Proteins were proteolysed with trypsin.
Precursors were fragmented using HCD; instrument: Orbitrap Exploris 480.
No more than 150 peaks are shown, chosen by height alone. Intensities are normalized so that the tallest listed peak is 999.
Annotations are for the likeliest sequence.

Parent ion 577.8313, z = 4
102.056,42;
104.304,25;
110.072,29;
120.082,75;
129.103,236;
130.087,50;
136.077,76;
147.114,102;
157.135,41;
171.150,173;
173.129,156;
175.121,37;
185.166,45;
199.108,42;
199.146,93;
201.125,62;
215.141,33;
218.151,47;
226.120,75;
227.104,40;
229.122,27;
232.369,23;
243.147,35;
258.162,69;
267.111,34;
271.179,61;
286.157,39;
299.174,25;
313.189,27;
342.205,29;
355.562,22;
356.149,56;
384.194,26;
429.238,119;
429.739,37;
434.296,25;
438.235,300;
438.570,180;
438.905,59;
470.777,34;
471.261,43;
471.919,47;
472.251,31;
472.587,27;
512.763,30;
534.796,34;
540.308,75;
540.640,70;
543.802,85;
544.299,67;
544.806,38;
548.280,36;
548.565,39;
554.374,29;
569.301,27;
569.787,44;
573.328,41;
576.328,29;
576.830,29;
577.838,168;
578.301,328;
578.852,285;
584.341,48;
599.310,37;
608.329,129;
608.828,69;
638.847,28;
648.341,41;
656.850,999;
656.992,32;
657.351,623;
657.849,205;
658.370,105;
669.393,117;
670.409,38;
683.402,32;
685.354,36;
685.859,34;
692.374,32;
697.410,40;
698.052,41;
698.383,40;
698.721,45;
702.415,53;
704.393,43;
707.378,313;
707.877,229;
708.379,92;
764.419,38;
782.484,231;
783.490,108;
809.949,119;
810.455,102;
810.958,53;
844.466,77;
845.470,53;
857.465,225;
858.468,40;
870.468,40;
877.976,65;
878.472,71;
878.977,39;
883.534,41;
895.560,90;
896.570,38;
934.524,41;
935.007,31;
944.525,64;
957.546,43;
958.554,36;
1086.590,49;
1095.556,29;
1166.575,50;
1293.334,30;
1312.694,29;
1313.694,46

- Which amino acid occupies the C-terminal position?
  Lysine (K)

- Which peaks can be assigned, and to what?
  Imm-E (102.056), y1-H2O (129.103), y1-NH3 (130.087), y1 (147.114), a2 (171.150), int TP (199.108), b2 (199.146), y2-NH3 (201.125), int LT (215.141), y2 (218.151), int PE (227.104), int NK (243.147), y3-H2O (271.179), b3 (313.189), int IDL (342.205), int PEE (356.149), y12^3 (438.235), y12^3 13C (438.570), y12^3 13C2 (438.905), y5-NH3 (471.261), y13^3 (471.919), y13^3 13C (472.251), y13^3 13C2 (472.587), y10-H2O^2 (534.796), y10^2 (543.802), y10^2 13C (544.299), b5 (554.374), prec-H2O^4 (573.328), y11-H2O^2 (599.310), y11^2 (608.329), y11^2 13C (608.828), y12-NH3^2 (648.341), y12^2 (656.850), y12^2 13C (657.351), y12^2 13C2 (657.849), b6 (669.393), y13^2 (707.378), y13^2 13C (707.877), y13^2 13C2 (708.379), b7 (782.484), b7 13C (783.490), y8 (844.466), y8 13C (845.470), y16^2 (877.976), y16^2 13C (878.472), y16^2 13C2 (878.977), b8 (895.560), b8 13C (896.570), y17^2 (934.524), y9 (957.546), y9 13C (958.554), y10 (1086.590), y12 (1312.694), y12 13C (1313.694)

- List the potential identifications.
  VVNKIDLLTPEELAERQAAAK
Confidence in the match: 0.99
Other candidates: none found